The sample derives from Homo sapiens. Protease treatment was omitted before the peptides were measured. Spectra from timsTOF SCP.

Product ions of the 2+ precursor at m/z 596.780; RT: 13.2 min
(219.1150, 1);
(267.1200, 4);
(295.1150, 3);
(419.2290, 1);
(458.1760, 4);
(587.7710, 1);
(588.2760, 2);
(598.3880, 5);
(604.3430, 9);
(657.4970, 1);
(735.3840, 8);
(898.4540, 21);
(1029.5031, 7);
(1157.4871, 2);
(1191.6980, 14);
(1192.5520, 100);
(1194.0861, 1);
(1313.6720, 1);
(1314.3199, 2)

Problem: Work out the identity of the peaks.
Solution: 419.2290 is y4 | 604.3430 is y6 | 735.3840 is y7 | 898.4540 is y8 | 1029.5031 is y9 | 295.1150 is b2 | 458.1760 is b3 | 267.1200 is a2 | 587.7710 is parent-H2O++ | 588.2760 is parent-NH3++ | 1192.5520 is parent

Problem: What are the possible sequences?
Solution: YMYMGKNTGK, secure

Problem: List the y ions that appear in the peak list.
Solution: y4, y6, y7, y8 and y9.

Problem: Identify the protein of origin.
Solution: Prostaglandin reductase 3 (PTGR3, Q8N4Q0), residues 355 to 364.